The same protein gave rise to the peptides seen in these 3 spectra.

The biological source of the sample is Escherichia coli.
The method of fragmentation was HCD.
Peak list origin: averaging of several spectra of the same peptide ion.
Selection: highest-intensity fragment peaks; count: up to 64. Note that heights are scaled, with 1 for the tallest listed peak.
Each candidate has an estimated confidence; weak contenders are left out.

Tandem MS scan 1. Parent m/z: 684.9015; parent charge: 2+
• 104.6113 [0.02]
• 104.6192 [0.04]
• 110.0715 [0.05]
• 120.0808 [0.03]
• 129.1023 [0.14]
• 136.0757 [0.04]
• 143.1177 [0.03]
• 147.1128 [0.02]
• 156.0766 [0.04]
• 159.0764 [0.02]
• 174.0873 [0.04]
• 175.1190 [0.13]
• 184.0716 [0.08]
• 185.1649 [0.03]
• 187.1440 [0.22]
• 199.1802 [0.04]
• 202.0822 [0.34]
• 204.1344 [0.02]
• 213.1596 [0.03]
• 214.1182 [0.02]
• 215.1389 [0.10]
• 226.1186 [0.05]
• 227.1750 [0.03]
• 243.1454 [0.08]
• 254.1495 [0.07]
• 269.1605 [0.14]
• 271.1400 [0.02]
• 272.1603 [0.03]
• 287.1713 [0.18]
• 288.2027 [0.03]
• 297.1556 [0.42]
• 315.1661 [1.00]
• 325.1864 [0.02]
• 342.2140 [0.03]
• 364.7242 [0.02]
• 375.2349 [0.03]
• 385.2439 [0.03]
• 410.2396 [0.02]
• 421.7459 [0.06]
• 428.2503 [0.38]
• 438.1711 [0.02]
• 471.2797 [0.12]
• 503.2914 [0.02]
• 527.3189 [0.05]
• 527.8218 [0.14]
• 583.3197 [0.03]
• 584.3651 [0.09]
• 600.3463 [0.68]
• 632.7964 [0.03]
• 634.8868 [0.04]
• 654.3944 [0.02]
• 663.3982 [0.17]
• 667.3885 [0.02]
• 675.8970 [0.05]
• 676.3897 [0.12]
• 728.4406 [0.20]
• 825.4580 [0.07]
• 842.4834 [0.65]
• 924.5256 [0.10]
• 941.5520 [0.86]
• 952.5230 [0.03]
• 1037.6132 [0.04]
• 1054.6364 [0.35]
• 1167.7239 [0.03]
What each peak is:
175.1190: y(1)
288.2027: y(2)
375.2349: y(3)
503.2914: y(4)
600.3463: y(5)
728.4406: y(6)
364.7242: y(6)²⁺
842.4834: y(7)
421.7459: y(7)²⁺
941.5520: y(8)
471.2797: y(8)²⁺
1054.6364: y(9)
527.8218: y(9)²⁺
1167.7239: y(10)
584.3651: y(10)²⁺
202.0822: b(2)
315.1661: b(3)
428.2503: b(4)
527.3189: b(5)
583.3197: y(5)-NH3
825.4580: y(7)-NH3
924.5256: y(8)-NH3
1037.6132: y(9)-NH3
184.0716: b(2)-H2O
297.1556: b(3)-H2O
410.2396: b(4)-H2O
174.0873: a(2)
287.1713: a(3)
675.8970: precursor-H2O²⁺
676.3897: precursor-NH3²⁺
185.1649: internal IV-CO
199.1802: internal LI-CO
213.1596: internal IV
214.1182: internal VN
226.1186: internal PQ
227.1750: internal LI
243.1454: internal NK
342.2140: internal VNK
Ranked matches:
1. GT[Carbamyl]LIVNKPQSLR	very strong

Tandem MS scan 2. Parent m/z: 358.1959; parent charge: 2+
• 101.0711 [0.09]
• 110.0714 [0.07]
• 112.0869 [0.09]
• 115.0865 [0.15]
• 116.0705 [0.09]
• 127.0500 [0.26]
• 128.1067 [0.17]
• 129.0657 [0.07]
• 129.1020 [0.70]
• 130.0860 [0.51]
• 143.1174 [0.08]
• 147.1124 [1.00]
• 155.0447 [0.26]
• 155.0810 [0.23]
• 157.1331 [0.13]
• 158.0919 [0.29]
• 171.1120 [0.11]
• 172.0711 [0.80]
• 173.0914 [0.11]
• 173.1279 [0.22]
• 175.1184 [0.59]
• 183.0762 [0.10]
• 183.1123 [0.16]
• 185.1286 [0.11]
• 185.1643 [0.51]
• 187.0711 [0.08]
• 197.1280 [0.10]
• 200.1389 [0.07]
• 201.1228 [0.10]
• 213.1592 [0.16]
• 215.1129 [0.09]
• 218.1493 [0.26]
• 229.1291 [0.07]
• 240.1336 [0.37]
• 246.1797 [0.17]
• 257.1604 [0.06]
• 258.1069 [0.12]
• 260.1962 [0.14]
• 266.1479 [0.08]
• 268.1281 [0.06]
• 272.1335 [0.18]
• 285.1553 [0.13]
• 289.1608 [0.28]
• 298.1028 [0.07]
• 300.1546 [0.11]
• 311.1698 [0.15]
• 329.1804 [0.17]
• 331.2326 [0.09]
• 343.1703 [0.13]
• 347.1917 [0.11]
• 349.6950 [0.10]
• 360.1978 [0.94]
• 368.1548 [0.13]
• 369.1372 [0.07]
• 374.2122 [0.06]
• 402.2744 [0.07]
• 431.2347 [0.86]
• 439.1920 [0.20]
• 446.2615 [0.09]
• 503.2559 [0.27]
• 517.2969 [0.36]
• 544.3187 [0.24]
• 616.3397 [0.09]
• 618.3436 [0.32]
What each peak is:
175.1184: y(1)
289.1608: y(3)
360.1978: y(4)
431.2347: y(5)
544.3187: y(6)
172.0711: b(2)
285.1553: b(3)
158.0919: y(1)-NH3
215.1129: y(2)-NH3
272.1335: y(3)-NH3
343.1703: y(4)-NH3
155.0447: b(2)-NH3
268.1281: b(3)-NH3
257.1604: a(3)
112.0869: R-NH3 immonium
Ranked matches:
1. GNLAAGGR	very strong

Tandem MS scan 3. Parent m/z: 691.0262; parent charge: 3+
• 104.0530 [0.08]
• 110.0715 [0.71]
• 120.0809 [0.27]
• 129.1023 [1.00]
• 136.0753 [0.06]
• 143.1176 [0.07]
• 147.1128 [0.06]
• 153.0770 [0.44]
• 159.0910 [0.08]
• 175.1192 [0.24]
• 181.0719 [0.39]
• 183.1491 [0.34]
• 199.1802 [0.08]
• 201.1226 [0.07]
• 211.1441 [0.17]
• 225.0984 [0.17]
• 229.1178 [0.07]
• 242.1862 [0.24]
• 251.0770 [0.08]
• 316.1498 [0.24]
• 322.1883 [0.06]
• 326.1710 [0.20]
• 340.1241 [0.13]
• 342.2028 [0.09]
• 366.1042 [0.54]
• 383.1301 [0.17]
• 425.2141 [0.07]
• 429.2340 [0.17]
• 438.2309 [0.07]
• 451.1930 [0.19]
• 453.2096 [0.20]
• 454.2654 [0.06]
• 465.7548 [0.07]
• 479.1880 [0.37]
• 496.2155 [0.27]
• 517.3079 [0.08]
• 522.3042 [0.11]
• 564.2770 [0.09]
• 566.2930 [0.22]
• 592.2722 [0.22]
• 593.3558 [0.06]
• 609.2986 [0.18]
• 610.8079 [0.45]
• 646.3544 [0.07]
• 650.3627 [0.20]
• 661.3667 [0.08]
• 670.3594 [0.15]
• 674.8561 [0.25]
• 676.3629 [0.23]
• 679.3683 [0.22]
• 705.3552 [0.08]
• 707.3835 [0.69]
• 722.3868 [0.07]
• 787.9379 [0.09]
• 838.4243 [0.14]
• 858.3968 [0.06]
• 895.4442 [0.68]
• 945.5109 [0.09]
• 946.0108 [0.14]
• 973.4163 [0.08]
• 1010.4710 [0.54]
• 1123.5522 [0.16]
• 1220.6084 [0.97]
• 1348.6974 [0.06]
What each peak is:
175.1192: y(1)
322.1883: y(2)
522.3042: y(4)
650.3627: y(6)
707.3835: y(7)
838.4243: y(8)
895.4442: y(9)
1010.4710: y(10)
1123.5522: y(11)
1220.6084: y(12)
610.8079: y(12)²⁺
1348.6974: y(13)
674.8561: y(13)²⁺
787.9379: y(15)²⁺
225.0984: b(2)
722.3868: y(14)-H2O²⁺
366.1042: b(3)-H2O
479.1880: b(4)-H2O
592.2722: b(5)-H2O
705.3552: b(6)-H2O
465.7548: b(8)-H2O²⁺
183.1491: internal PL-CO
201.1226: internal SI
211.1441: internal PL
229.1178: internal LD
242.1862: internal LK
326.1710: internal PLD
454.2654: internal KPLD
104.0530: M immonium
110.0715: H immonium
120.0809: F immonium
Ranked matches:
1. HSD[Carboxy]IILKPLDGMGGASIFR	very strong

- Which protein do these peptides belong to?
  Glutathione synthetase (gshB, P04425).

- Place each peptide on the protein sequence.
  GTLIVNKPQSLR (109-120), HSDIILKPLDGMGGASIFR (154-172), GNLAAGGR (234-241).

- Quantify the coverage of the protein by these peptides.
  The protein has 316 residues and they cover 39 of them (12%).